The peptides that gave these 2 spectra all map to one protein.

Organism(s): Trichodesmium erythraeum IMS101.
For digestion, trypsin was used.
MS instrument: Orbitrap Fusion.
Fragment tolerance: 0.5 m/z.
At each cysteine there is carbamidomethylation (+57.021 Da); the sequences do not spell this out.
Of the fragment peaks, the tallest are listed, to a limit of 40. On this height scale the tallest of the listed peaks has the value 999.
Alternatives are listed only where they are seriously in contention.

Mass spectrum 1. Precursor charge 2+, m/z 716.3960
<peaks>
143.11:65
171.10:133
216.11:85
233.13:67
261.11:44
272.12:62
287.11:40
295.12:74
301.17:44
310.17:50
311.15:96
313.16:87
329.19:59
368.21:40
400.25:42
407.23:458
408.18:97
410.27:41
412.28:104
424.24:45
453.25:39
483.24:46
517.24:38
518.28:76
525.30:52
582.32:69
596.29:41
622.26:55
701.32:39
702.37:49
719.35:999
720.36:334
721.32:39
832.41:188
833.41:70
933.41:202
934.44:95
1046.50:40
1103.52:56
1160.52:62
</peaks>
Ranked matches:
  VATGGLTIPSQPYK | 0.99
Assigned peaks: 143.11: a2+, 171.10: b2+, 272.12: b3+, 301.17: a4+, 310.17: y2+, 311.15: b4-H2O+, 329.19: b4+, 368.21: b5-H2O+, 407.23: y3+, 408.18: y3+ iso1, 517.24: y4-H2O+, 518.28: y4-NH3+, 582.32: b7-H2O+, 622.26: y5+, 701.32: y6-H2O+, 702.37: y6-NH3+, 719.35: y6+, 720.36: y6+ iso1, 832.41: y7+, 833.41: y7+ iso1, 933.41: y8+, 934.44: y8+ iso1, 1046.50: y9+, 1103.52: y10+, 1160.52: y11+

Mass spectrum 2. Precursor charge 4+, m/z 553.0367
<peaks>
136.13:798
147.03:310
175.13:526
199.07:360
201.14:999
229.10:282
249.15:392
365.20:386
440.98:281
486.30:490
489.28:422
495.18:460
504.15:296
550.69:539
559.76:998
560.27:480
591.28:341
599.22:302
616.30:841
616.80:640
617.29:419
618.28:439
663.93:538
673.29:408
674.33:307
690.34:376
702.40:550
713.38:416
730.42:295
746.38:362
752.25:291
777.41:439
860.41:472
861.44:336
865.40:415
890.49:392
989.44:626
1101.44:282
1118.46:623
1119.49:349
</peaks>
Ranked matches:
  IKDTPFYIIEENQEWKR | 0.99
Assigned peaks: 136.13: imm. Y, 175.13: y1+, 489.28: y3+, 495.18: y7++, 559.76: y8++, 616.30: y9++, 618.28: y4+, 673.29: y10++, 702.40: b6+, 746.38: y5+, 860.41: y6+, 861.44: y6+ iso1, 865.40: b7+, 989.44: y7+, 1101.44: y8-NH3+, 1118.46: y8+, 1119.49: y8+ iso1

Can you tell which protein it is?
Beta-ketoacyl synthase (Tery_3819, Q10Y11).